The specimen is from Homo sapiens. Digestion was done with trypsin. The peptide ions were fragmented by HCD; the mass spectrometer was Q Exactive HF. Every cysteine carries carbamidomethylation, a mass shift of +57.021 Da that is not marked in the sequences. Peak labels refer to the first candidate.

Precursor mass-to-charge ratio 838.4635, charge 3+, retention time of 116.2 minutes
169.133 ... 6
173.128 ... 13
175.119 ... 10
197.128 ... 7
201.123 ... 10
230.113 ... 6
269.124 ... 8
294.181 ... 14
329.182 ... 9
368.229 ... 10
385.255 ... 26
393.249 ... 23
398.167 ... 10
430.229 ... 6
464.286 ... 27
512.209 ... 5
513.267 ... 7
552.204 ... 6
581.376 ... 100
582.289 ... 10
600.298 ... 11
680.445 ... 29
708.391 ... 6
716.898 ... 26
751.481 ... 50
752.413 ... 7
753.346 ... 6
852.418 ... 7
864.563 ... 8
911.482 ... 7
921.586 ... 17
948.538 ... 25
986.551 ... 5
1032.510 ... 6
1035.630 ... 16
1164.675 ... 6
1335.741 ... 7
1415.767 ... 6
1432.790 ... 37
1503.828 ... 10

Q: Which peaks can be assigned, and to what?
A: 169.133 int PV-CO | 173.128 a2 | 175.119 y1 | 197.128 int PV | 201.123 b2 | 230.113 int QT | 269.124 int PGN | 294.181 int PPV | 329.182 b3 | 368.229 y3-NH3 | 385.255 y3 | 393.249 int PPVV | 398.167 int PGNE | 430.229 b4 | 464.286 int PPVVA | 512.209 int PGNEN | 513.267 b5-H2O | 581.376 y5 | 600.298 b6-H2O | 680.445 y6 | 708.391 y14-NH3^2+ | 716.898 y14^2+ | 751.481 y7 | 752.413 y15^2+ | 864.563 y8 | 911.482 b9 | 921.586 y9 | 948.538 y19^2+ | 1035.630 y10 | 1164.675 y11 | 1335.741 y13 | 1415.767 y14-NH3 | 1432.790 y14 | 1503.828 y15

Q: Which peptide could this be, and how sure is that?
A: SLQTTSPPVVAPGNENGLAVPVPLR
Match confidence: 99%

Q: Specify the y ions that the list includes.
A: y1, y3, y5, y6, y7, y8, y9, y10, y11, y13, y14, y15 and y19.

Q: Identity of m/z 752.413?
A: The ion y15^2+ gives the peak at m/z 752.413; it corresponds to the last 15 residues (APGNENGLAVPVPLR), charge 2+.